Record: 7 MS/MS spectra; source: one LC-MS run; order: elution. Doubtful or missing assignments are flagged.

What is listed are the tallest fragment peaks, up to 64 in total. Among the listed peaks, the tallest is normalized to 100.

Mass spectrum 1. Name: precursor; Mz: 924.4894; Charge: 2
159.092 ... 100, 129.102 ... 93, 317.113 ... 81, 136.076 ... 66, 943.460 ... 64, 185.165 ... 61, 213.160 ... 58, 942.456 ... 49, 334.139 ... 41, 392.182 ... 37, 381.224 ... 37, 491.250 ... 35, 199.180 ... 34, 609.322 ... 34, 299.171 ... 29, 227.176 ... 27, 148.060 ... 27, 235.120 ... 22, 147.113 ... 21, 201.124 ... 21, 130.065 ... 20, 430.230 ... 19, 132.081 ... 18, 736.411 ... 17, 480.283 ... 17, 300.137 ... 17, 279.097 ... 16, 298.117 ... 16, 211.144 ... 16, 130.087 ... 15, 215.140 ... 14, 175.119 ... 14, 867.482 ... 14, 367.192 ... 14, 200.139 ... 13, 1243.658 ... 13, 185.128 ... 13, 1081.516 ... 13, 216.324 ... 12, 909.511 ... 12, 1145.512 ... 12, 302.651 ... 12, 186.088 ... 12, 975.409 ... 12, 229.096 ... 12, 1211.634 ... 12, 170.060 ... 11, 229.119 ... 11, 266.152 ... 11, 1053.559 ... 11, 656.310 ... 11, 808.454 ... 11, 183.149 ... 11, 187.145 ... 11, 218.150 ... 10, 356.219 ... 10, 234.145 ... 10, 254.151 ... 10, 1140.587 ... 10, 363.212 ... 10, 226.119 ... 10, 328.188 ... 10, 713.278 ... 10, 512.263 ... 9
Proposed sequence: VLYDITAKPPATIEWE with an M+2 precursor
Posterior probability: 0.70
Runners-up: -
Identified fragments: 148.060 [y(1)], 334.139 [y(2)], 942.456 [y(8)], 213.160 [b(2)], 491.250 [b(4)], 185.165 [a(2)], 392.182 [LYD internal], 480.283 [PPATI internal], 609.322 [PPATIE internal], 136.076 [imm. Y], 159.092 [imm. W], 943.460 [y(8) iso1]

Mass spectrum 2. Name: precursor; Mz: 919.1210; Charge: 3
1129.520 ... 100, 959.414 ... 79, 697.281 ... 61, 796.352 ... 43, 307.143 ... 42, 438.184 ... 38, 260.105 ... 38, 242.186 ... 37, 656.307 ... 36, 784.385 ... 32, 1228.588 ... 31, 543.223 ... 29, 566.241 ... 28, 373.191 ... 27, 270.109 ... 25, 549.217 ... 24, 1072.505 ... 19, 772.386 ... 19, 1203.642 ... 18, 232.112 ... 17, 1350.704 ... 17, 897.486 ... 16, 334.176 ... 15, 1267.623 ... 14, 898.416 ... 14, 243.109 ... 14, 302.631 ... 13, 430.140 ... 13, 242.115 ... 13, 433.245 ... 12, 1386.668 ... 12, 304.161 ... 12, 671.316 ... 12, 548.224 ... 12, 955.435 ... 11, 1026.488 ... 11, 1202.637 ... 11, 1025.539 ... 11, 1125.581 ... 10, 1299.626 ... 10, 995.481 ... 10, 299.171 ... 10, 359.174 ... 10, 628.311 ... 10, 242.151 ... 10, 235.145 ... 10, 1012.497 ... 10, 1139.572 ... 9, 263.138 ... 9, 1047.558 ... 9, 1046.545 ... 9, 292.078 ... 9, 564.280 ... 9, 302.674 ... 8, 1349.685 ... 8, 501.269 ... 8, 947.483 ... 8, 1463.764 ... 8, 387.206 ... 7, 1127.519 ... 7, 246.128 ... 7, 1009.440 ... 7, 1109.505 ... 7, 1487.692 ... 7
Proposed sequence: LKPGDC(+57.02)LIQNGATSAVGIYVMQMC(+57.02)K with an M+1 precursor
Posterior probability: 0.98
Runners-up: -
Identified fragments: 307.143 [y(2)], 438.184 [y(3)], 566.241 [y(4)], 697.281 [y(5)], 796.352 [y(6)], 959.414 [y(7)], 1072.505 [y(8)], 1129.520 [y(9)], 1228.588 [y(10)], 1299.626 [y(11)], 1386.668 [y(12)], 1487.692 [y(13)], 242.186 [b(2)], 671.316 [b(6)], 897.486 [b(8)], 1025.539 [b(9)], 549.217 [y(4)-NH3], 232.112 [MQ-CO internal], 235.145 [YV-CO internal], 242.151 [IQ internal], 243.109 [QN internal], 260.105 [MQ internal], 263.138 [YV internal], 270.109 [PGD internal], 292.078 [MC(+57.02) internal], 334.176 [GIY internal], 359.174 [VMQ internal], 387.206 [C(+57.02)LI internal], 430.140 [PGDC(+57.02) internal], 433.245 [VGIY internal], 543.223 [PGDC(+57.02)L internal], 656.307 [PGDC(+57.02)LI internal]

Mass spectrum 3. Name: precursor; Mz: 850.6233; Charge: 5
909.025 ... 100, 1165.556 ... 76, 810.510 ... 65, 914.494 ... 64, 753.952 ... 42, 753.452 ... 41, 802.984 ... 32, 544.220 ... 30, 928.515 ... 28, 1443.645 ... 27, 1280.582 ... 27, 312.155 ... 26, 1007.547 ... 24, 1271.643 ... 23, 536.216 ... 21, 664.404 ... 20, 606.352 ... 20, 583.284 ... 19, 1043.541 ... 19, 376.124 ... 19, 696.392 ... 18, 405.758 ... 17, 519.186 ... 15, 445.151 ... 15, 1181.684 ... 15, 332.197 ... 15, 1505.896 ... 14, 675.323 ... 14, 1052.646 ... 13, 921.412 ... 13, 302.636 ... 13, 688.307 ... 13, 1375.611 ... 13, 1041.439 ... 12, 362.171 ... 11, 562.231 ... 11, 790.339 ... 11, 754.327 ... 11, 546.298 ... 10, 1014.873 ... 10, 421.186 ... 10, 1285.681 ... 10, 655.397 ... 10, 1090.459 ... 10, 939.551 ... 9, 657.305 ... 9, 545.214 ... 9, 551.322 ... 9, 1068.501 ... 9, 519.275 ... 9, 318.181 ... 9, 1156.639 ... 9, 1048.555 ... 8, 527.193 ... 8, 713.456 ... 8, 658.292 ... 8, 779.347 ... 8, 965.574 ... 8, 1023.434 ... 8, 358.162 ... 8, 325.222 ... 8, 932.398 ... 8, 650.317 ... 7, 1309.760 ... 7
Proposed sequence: C(+57.02)NTSVLDEADTPQDHEFWTALPDVPVKELEPPKEVIK with an M+2 precursor
Posterior probability: 0.85
Runners-up: -
Identified fragments: 713.456 [y(6)], 810.510 [y(7)], 405.758 [y(7)²⁺], 939.551 [y(8)], 1052.646 [y(9)], 1181.684 [y(10)], 1309.760 [y(11)], 655.397 [y(11)²⁺], 1505.896 [y(13)], 753.452 [y(13)²⁺], 802.984 [y(14)²⁺], 909.025 [y(16)²⁺], 606.352 [y(16)³⁺], 965.574 [y(17)²⁺], 376.124 [b(3)], 562.231 [b(5)], 675.323 [b(6)], 790.339 [b(7)], 445.151 [b(4)-H2O], 544.220 [b(5)-H2O], 657.305 [b(6)-H2O], 658.292 [b(6)-NH3], 312.155 [PDV internal], 325.222 [PVK internal], 358.162 [LDE internal], 551.322 [PPKEV internal], 664.404 [PPKEVI internal], 696.392 [PVKELE internal], 753.952 [y(13)²⁺ iso1]

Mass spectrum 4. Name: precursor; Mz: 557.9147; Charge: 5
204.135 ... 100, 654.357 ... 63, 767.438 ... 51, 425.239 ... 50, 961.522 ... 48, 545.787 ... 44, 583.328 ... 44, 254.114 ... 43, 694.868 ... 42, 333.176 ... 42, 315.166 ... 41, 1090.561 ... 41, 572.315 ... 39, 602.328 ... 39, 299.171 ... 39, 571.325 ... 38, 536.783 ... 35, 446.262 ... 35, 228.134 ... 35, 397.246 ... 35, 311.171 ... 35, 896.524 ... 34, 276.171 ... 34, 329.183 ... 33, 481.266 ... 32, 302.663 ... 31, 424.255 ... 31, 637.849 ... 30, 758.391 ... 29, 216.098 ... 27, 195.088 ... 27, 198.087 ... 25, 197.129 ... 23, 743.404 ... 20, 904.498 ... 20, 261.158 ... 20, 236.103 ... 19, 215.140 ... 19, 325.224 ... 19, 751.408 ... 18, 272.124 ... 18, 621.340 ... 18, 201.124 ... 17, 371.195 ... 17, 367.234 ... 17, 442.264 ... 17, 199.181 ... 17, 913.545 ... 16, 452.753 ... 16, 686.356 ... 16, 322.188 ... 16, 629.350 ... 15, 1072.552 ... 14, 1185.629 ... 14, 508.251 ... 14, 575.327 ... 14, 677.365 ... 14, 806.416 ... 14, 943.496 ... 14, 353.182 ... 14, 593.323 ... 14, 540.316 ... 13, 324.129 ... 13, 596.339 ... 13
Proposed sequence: QSLIFKPVPSSVLNALEGHLAHLEGK with an M+1 precursor
Posterior probability: 0.99
Runners-up: -
Identified fragments: 204.135 [y(2)], 333.176 [y(3)], 446.262 [y(4)], 583.328 [y(5)], 654.357 [y(6)], 767.438 [y(7)], 904.498 [y(8)], 452.753 [y(8)²⁺], 961.522 [y(9)], 481.266 [y(9)²⁺], 1090.561 [y(10)], 545.787 [y(10)²⁺], 602.328 [y(11)²⁺], 637.849 [y(12)²⁺], 694.868 [y(13)²⁺], 751.408 [y(14)²⁺], 216.098 [b(2)], 329.183 [b(3)], 442.264 [b(4)], 913.545 [b(8)], 315.166 [y(3)-H2O], 943.496 [y(9)-H2O], 1072.552 [y(10)-H2O], 536.783 [y(10)-H2O²⁺], 1185.629 [y(11)-H2O], 593.323 [y(11)-H2O²⁺], 686.356 [y(13)-NH3²⁺], 198.087 [b(2)-H2O], 311.171 [b(3)-H2O], 424.255 [b(4)-H2O], 425.239 [b(4)-NH3], 571.325 [b(5)-H2O], 572.315 [b(5)-NH3], 896.524 [b(8)-NH3], 540.316 [b(10)-H2O²⁺], 195.088 [GH internal], 197.129 [PV internal], 201.124 [SL internal], 228.134 [LN internal], 254.114 [PSS-H2O internal], 261.158 [IF internal], 272.124 [PSS internal], 276.171 [FK internal], 299.171 [LNA internal], 322.188 [HLA internal], 324.129 [EGH internal], 325.224 [KPV internal], 371.195 [VPSS internal]

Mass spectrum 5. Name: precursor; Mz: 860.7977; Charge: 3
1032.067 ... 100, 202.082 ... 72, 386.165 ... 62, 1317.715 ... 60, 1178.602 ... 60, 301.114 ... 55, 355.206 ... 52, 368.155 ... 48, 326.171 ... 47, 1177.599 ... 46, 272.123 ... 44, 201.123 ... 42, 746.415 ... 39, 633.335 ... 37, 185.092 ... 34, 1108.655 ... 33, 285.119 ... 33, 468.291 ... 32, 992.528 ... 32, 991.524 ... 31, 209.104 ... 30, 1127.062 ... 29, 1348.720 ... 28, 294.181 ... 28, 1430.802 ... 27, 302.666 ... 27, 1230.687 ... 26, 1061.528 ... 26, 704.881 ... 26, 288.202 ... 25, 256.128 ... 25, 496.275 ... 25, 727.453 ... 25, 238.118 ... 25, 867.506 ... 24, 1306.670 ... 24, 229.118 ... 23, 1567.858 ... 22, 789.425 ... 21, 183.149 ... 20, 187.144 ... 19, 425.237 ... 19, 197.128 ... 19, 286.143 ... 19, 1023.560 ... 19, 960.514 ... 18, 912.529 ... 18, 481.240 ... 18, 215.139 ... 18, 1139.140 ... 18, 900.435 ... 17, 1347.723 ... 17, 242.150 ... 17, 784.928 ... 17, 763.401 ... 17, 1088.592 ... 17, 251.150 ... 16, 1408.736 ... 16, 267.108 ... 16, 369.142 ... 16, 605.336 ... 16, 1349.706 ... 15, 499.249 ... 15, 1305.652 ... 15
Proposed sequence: NSTTLPLDVAHLSSYLNATLLHAK with an M+1 precursor
Posterior probability: 0.90
Runners-up: -
Identified fragments: 355.206 [y(3)], 468.291 [y(4)], 867.506 [y(8)], 1230.687 [y(11)], 1317.715 [y(12)], 1430.802 [y(13)], 1567.858 [y(14)], 1032.067 [y(19)²⁺], 1139.140 [y(21)²⁺], 202.082 [b(2)], 1349.706 [b(13)], 201.123 [y(2)-NH3], 1023.560 [y(19)-NH3²⁺], 285.119 [b(3)-H2O], 386.165 [b(4)-H2O], 499.249 [b(5)-H2O], 326.171 [PLD internal], 425.237 [PLDV internal], 496.275 [PLDVA internal], 633.335 [PLDVAH internal]

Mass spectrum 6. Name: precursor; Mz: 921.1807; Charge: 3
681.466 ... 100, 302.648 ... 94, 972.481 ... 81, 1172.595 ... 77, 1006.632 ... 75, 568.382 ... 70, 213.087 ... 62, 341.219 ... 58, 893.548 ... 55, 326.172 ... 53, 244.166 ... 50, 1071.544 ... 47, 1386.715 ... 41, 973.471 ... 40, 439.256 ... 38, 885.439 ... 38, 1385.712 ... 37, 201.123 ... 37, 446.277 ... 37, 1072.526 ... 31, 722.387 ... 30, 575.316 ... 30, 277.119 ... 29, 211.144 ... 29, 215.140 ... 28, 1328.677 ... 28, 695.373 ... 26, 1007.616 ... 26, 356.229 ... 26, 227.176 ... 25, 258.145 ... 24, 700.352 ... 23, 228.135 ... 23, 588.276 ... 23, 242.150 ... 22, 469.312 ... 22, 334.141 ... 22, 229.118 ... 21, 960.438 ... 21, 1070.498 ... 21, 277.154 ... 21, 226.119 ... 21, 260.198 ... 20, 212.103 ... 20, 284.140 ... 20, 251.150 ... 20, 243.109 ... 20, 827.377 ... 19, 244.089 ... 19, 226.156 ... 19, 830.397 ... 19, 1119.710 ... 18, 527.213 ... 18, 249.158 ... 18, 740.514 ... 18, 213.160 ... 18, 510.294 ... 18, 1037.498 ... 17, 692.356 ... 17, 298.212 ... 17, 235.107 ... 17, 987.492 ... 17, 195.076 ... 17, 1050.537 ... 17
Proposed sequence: KNILVIPDLLANAGGVTVSYFEWLK with an M+1 precursor
Posterior probability: 0.60
Runners-up: KNILVIPDLLAN(+0.98)AGGVTVSYFEWLK, 0.40
A deamidated peptide is hard to tell from a heavier isotope of the unmodified one.
Identified fragments (first sequence): 260.198 [y(2)], 446.277 [y(3)], 575.316 [y(4)], 722.387 [y(5)], 885.439 [y(6)], 972.481 [y(7)], 1071.544 [y(8)], 1172.595 [y(9)], 1328.677 [y(11)], 1385.712 [y(12)], 356.229 [b(3)], 469.312 [b(4)], 568.382 [b(5)], 681.466 [b(6)], 893.548 [b(8)], 1006.632 [b(9)], 1119.710 [b(10)], 226.119 [b(2)-NH3], 226.156 [b(4)-H2O²⁺], 201.123 [VT internal], 211.144 [IP internal], 213.087 [PD internal], 213.160 [LV internal], 227.176 [IL internal], 228.135 [NI internal], 229.118 [DL internal], 243.109 [NAG internal], 258.145 [GVT internal], 277.119 [FE internal], 298.212 [LLA internal], 326.172 [IPD internal], 341.219 [NIL internal], 439.256 [IPDL internal], 510.294 [PDLLA internal], 527.213 [SYFE internal], 1386.715 [y(12) iso1]

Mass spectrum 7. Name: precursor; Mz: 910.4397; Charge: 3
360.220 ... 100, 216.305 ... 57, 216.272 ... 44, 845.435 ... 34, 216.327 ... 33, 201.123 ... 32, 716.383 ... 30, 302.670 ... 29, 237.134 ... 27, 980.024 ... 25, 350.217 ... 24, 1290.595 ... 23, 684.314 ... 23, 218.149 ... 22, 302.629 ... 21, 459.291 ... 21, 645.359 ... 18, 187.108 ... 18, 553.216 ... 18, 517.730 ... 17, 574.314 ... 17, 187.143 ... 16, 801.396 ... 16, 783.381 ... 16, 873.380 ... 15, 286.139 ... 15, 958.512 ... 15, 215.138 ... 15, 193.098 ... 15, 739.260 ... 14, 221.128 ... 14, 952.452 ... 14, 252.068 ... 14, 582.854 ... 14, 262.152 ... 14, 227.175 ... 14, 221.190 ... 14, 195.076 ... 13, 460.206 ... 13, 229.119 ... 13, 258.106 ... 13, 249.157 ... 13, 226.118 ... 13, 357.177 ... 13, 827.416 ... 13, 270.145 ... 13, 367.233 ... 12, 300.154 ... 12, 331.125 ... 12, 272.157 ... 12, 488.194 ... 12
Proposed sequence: EGSDVTLVSYSISVGDC(+57.02)LEAADQLAK with an M+2 precursor
Posterior probability: 0.90
Runners-up: -
Identified fragments: 218.149 [y(2)], 459.291 [y(4)], 574.314 [y(5)], 645.359 [y(6)], 716.383 [y(7)], 845.435 [y(8)], 958.512 [y(9)], 1290.595 [y(12)], 488.194 [b(5)], 801.396 [b(8)], 201.123 [y(2)-NH3], 827.416 [y(8)-H2O], 684.314 [b(7)-H2O], 783.381 [b(8)-H2O], 460.206 [a(5)], 258.106 [AAD internal], 357.177 [DQL internal]

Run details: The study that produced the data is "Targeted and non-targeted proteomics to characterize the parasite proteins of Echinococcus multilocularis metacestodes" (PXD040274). The material is from Echinococcus multilocularis. The sample: material: metacestode vesicle tissue; method: nanoLC C18, Q Exactive, data-dependent label-free. Enzyme used for proteolysis: trypsin. Which fragmentation method? HCD.